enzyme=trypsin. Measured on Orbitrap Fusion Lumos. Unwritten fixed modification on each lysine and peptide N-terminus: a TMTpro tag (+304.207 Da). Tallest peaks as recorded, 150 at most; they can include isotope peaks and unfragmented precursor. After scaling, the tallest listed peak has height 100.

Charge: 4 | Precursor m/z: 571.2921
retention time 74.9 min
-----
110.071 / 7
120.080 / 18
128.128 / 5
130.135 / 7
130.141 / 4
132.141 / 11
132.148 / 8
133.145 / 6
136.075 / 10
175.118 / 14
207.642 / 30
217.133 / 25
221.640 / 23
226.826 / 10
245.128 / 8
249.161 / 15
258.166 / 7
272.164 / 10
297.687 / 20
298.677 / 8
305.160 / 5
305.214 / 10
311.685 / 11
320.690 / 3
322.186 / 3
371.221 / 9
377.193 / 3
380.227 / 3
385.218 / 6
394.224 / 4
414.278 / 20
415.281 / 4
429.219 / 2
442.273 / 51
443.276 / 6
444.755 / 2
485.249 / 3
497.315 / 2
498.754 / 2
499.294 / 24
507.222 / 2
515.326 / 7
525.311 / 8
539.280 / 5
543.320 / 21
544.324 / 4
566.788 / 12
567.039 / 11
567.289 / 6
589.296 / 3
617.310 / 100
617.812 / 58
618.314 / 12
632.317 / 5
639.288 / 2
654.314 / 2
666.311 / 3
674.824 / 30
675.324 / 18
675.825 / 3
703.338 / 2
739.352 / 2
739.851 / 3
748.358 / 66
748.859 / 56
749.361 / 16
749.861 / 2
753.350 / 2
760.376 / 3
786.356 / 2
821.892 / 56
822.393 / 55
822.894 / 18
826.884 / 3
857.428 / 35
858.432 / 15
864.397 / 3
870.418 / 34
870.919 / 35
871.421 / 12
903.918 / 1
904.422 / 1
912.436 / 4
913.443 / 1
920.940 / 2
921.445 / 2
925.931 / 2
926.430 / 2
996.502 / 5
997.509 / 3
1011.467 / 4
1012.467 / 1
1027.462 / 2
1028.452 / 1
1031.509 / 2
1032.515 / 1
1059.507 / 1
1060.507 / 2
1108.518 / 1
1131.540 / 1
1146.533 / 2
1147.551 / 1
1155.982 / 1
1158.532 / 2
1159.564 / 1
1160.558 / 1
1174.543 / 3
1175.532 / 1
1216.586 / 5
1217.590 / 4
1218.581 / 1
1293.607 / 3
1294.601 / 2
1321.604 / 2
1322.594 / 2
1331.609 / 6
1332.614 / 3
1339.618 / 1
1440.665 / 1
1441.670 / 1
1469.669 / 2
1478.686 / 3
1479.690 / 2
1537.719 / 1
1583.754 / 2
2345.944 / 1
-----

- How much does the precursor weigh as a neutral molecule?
  Result 2281.139 Da; calc: (m/z − 1.00728) × 4.

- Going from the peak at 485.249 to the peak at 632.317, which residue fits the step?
  gap=147.068; residue=phenylalanine (F); residue mass=147.068

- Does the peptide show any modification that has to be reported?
  Yes, modified as follows: deamidation on N6.

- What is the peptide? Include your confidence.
  HTPFFN(deam)GYRPQFYFR
Probability correct: 0.99
Alternatives: -

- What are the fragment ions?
  110.071 imm. H | 120.080 imm. F | 128.128 reporter ion | 130.135 reporter ion | 130.141 reporter ion | 132.141 reporter ion | 132.148 reporter ion | 133.145 reporter ion | 136.075 imm. Y | 175.118 y1+ | 217.133 int. PF-CO | 221.640 b1++ | 245.128 int. PF | 272.164 b2++ | 305.160 y2-NH3+ | 305.214 tag ion | 311.685 b3-H2O++ | 320.690 b3++ | 322.186 y2+ | 377.193 int. GYR | 385.218 b4-H2O++ | 394.224 b4++ | 414.278 a1+ | 415.281 a1+ M+1 | 429.219 y6++ | 442.273 b1+ | 443.276 b1+ M+1 | 485.249 y3+ | 498.754 y7-NH3++ | 507.222 int. PFFN(deam) | 515.326 a2+ | 525.311 b2-H2O+ | 543.320 b2+ | 544.324 b2+ M+1 | 566.788 p-H2O++++ | 567.039 p-NH3++++ | 567.289 p-NH3++++ M+1 | 617.310 y9++ | 617.812 y9++ M+1 | 618.314 y9++ M+2 | 632.317 y4+ | 666.311 y10-NH3++ | 674.824 y10++ | 675.324 y10++ M+1 | 675.825 y10++ M+2 | 739.851 y11-NH3++ | 748.358 y11++ | 748.859 y11++ M+1 | 749.361 y11++ M+2 | 749.861 y11++ M+3 | 760.376 y5+ | 821.892 y12++ | 822.393 y12++ M+1 | 822.894 y12++ M+2 | 857.428 y6+ | 858.432 y6+ M+1 | 870.418 y13++ | 870.919 y13++ M+1 | 871.421 y13++ M+2 | 912.436 y14-NH3++ | 920.940 y14++ | 921.445 y14++ M+1 | 996.502 y7-NH3+ | 997.509 y7-NH3+ M+1 | 1159.564 y8-NH3+ | 1216.586 y9-NH3+ | 1217.590 y9-NH3+ M+1 | 1331.609 y10-NH3+ | 1332.614 y10-NH3+ M+1 | 1478.686 y11-NH3+ | 1479.690 y11-NH3+ M+1